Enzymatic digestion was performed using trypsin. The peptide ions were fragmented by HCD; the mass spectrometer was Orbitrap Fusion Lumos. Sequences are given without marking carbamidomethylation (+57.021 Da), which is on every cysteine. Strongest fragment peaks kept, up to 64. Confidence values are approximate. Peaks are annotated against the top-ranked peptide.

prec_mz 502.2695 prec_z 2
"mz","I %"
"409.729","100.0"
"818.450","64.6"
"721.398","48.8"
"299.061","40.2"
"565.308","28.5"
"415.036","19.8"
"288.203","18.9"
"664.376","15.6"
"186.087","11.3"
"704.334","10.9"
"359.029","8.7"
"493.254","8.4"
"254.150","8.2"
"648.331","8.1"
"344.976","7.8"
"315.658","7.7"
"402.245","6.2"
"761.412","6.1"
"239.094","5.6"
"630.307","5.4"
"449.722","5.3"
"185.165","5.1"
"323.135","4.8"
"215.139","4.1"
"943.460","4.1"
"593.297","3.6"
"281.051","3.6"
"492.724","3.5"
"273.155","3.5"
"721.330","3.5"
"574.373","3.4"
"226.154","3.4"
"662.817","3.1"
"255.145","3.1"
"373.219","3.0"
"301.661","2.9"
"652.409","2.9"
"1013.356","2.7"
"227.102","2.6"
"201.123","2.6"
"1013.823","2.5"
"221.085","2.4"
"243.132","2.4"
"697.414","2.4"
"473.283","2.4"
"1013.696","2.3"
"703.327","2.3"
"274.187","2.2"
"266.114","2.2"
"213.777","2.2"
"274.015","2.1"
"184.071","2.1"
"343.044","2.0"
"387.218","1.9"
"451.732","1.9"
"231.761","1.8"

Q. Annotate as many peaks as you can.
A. 288.203 is y2, 402.245 is y3, 565.308 is y4, 664.376 is y5, 721.398 is y6, 818.450 is y7, 409.729 is y7 2+, 186.087 is b2, 266.114 is b3-NH3, 323.135 is b4-NH3, 255.145 is a3, 254.150 is internal PGV

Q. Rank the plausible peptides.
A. ANPGVYNIR - 99%